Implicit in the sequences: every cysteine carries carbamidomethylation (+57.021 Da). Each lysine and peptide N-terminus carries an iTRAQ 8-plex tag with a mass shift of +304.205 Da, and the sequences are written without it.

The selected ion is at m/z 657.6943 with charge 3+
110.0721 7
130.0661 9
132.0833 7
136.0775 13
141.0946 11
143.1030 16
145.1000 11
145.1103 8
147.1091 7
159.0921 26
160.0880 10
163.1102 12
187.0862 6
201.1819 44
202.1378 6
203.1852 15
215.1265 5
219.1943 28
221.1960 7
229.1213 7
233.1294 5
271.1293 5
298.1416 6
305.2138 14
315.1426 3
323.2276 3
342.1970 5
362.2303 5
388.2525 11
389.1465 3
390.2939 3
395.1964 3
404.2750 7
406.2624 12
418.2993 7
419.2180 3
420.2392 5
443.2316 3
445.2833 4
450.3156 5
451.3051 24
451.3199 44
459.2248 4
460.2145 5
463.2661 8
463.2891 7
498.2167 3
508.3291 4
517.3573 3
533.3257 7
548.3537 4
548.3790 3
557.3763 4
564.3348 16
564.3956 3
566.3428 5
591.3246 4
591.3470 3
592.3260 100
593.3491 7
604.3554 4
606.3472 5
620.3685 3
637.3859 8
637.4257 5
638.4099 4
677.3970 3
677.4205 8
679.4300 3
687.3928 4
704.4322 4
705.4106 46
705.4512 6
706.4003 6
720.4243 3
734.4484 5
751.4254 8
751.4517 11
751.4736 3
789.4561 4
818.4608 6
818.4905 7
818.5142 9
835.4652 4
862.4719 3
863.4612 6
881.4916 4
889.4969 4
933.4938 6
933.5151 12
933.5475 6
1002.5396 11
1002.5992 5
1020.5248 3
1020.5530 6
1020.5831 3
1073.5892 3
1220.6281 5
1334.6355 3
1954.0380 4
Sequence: TGEIIDSAENWK [confident]
Elemental formula: C73[13C]14H139N21[15N]2O28 | Precursor error: +2.0 ppm | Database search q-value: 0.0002 | Neutral mass: 1970.061 Da
Peak annotations: b3 at 592.3260 | b4 at 705.4106 | y1 at 451.3199 | imm. W at 159.0921 | a3 at 564.3348 | cleaved tag at 305.2138 | b6 at 933.5151 | b1 at 406.2624 | y3 at 751.4517 | b7-18 at 1002.5396 | y2 at 637.3859 | b5 at 818.4905 | b2 at 463.2891 | y4-17 at 863.4612 | b7 at 1020.5530 | b9 at 1220.6281 | b4-18 at 687.3928 | y4-18 at 862.4719 | y2-17 at 620.3685 | b8-18 at 1073.5892

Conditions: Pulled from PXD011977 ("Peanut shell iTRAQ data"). Species: Arachis hypogaea. Proteolytic enzyme: trypsin. Acquisition instrument: TripleTOF 5600.